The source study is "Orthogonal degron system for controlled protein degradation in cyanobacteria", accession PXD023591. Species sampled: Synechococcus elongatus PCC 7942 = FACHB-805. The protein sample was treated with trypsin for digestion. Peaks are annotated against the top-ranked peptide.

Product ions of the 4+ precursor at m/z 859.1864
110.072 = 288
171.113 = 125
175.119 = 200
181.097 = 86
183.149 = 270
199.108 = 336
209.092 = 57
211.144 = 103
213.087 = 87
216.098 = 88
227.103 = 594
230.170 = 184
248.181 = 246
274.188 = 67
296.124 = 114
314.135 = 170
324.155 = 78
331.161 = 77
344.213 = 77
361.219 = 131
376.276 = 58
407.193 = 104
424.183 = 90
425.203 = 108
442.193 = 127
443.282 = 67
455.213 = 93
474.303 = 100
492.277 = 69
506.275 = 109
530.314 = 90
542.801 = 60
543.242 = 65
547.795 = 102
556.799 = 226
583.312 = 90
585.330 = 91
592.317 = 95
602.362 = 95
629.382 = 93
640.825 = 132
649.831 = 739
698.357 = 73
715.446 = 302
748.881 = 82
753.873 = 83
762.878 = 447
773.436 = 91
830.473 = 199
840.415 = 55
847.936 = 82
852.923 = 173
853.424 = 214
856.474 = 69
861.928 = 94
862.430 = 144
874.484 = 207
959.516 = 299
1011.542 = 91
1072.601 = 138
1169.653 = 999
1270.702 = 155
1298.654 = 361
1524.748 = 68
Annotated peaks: y1 at 175.119; y2 at 274.188; y3 at 361.219; y4 at 474.303; y5 at 602.362; y6 at 715.446; y7 at 830.473; y8 at 959.516; y9 at 1072.601; y10 at 1169.653; y10++ at 585.330; y11 at 1270.702; b1 at 344.213; b2 at 443.282; b3 at 530.314; b4 at 629.382; b6 at 773.436; b7 at 874.484; b8 at 1011.542; b8++ at 506.275; b9++ at 556.799; b10++ at 592.317; b11 at 1298.654; b11++ at 649.831; b12++ at 698.357; b13 at 1524.748; b13++ at 762.878; b15++ at 861.928; y15-NH3++ at 847.936; b7-H2O at 856.474; b9-H2O++ at 547.795; b10-H2O++ at 583.312; b11-H2O++ at 640.825; b13-H2O++ at 753.873; b15-H2O++ at 852.923; PT-CO internal at 171.113; PT-H2O internal at 181.097; PI-CO internal at 183.149; PT internal at 199.108; PE-H2O internal at 209.092; PI internal at 211.144; DP internal at 213.087; SQ internal at 216.098; PE internal at 227.103; PES-H2O internal at 296.124; PES internal at 314.135; PEP internal at 324.155; SVGS internal at 331.161; PEPT internal at 425.203; PESQ internal at 442.193; PIED internal at 455.213; PESQT internal at 543.242; H immonium at 110.072; intact tag at 230.170; b15-H2O++ isotope at 853.424; b15++ isotope at 862.430
Sequence: (+229.16)-NVSVGSTHTADPEPTPESQTPIEDLQLSVR - very high, 99%
Mods: a TMT 6/10/11-plex tag on the N-terminus
Formula: C143[13C]4H238N39[15N]O54
Monoisotopic mass: 3432.7212 Da
Mass error: -1.4 ppm
Bond coverage: 24 of 29
Residues the ladder does not order: G5-S6, P14-T15, P16-Q19